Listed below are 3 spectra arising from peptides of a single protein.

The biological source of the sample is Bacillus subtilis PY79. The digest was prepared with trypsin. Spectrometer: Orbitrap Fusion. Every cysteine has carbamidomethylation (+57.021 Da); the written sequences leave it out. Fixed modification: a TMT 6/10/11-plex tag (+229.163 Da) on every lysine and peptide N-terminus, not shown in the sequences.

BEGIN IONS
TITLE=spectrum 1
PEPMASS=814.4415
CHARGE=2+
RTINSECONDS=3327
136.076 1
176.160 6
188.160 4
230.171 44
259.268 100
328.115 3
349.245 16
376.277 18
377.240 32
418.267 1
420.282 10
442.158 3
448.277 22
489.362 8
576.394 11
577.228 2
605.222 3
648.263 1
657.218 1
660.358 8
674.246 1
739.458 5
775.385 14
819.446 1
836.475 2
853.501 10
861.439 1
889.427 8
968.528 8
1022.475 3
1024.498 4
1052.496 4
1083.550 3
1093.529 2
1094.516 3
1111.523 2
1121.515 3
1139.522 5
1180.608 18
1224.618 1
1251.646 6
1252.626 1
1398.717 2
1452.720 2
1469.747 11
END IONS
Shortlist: {"FAPDDNYSIK": "99%"}
Fragment matches:
m/z 136.076: Y immonium
m/z 230.171: tag ion
m/z 328.115: int(PDD)
m/z 349.245: a1
m/z 376.277: y1
m/z 377.240: b1
m/z 420.282: a2
m/z 442.158: int(PDDN)
m/z 448.277: b2
m/z 489.362: y2
m/z 576.394: y3
m/z 605.222: int(PDDNY)
m/z 660.358: b4
m/z 739.458: y4
m/z 775.385: b5
m/z 836.475: y5-NH3
m/z 853.501: y5
m/z 861.439: a6
m/z 889.427: b6
m/z 968.528: y6
m/z 1024.498: a7
m/z 1052.496: b7
m/z 1083.550: y7
m/z 1111.523: a8
m/z 1121.515: b8-H2O
m/z 1139.522: b8
m/z 1180.608: y8
m/z 1251.646: y9

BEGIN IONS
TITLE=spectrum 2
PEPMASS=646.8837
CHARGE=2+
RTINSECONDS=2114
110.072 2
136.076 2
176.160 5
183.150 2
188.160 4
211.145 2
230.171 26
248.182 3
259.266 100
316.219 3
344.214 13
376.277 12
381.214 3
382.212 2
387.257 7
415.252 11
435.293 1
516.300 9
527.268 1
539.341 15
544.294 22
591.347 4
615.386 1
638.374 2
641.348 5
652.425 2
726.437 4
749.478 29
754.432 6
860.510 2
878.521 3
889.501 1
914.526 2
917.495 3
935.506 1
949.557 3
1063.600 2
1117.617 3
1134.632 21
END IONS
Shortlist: {"NAEPIYK": "99%"}
Fragment matches:
m/z 136.076: Y immonium
m/z 183.150: int(PI-CO)
m/z 211.145: int(PI)
m/z 230.171: tag ion
m/z 316.219: a1
m/z 344.214: b1
m/z 376.277: y1
m/z 387.257: a2
m/z 415.252: b2
m/z 516.300: a3
m/z 527.268: b3-NH3
m/z 539.341: y2
m/z 544.294: b3
m/z 638.374: precursor-NH3(2+)
m/z 641.348: b4
m/z 652.425: y3
m/z 726.437: a5
m/z 749.478: y4
m/z 754.432: b5
m/z 860.510: y5-H2O
m/z 878.521: y5
m/z 889.501: a6
m/z 917.495: b6
m/z 949.557: y6

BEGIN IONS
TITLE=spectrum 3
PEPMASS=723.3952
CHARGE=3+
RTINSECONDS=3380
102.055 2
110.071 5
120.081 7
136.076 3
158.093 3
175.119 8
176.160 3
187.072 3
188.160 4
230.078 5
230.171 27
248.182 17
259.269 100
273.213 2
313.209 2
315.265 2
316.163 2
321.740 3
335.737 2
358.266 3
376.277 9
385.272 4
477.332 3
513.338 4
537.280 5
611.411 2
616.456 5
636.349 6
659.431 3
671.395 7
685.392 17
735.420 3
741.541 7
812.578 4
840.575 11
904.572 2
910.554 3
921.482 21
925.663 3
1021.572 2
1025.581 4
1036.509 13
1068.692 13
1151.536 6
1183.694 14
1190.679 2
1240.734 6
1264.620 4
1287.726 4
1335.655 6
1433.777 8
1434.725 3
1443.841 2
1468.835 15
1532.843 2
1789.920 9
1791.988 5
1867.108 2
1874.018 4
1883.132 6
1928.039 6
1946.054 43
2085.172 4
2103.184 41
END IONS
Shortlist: {"M(+15.99)KVALDDGEVVGFSAR": "99%"}
Fragment matches:
m/z 102.055: E immonium
m/z 120.081: F immonium
m/z 158.093: y1-NH3
m/z 175.119: y1
m/z 230.171: tag ion
m/z 316.163: y3-NH3
m/z 537.280: y5
m/z 636.349: y6
m/z 735.420: y7
m/z 840.575: b4-CH4SO
m/z 904.572: b4
m/z 921.482: y9
m/z 1036.509: y10
m/z 1068.692: b6-CH4SO
m/z 1151.536: y11
m/z 1240.734: b8-CH4SO
m/z 1264.620: y12
m/z 1335.655: y13
m/z 1433.777: b9
m/z 1434.725: y14
m/z 1532.843: b10
m/z 1791.988: y15

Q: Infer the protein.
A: Sporulation protein YpeB (ypeB, P38490).

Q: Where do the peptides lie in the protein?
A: FAPDDNYSIK (232-241), MKVALDDGEVVGFSAR (347-362), NAEPIYK (442-448).

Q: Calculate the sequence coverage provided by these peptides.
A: Out of 450 residues, 33; that is 7%.